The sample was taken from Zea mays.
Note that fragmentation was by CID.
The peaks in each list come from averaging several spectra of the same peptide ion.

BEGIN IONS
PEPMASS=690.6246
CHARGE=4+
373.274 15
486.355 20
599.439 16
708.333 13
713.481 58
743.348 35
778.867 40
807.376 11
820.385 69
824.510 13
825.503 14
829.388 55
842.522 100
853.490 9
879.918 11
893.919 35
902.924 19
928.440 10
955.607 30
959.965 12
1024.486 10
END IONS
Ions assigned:
ion	m/z
y3	373.27
y4	486.36
y5	599.44
y6	713.48
b13(2+)	743.35
b14(2+)	778.87
b15-H2O(2+)	820.39
y7-H2O	824.51
y7-NH3	825.50
y7	842.52
b16-H2O(2+)	893.92
b16(2+)	902.92
b8	928.44
y8	955.61
Plausible peptides:
#1 FLTHESNVVHSYAATFIENLLIIK: 90%
PTMs: none
Molecular formula: C129H199N31O36
Calculated mass: 2758.4694 Da
Backbone bonds with an ion: 9 of 23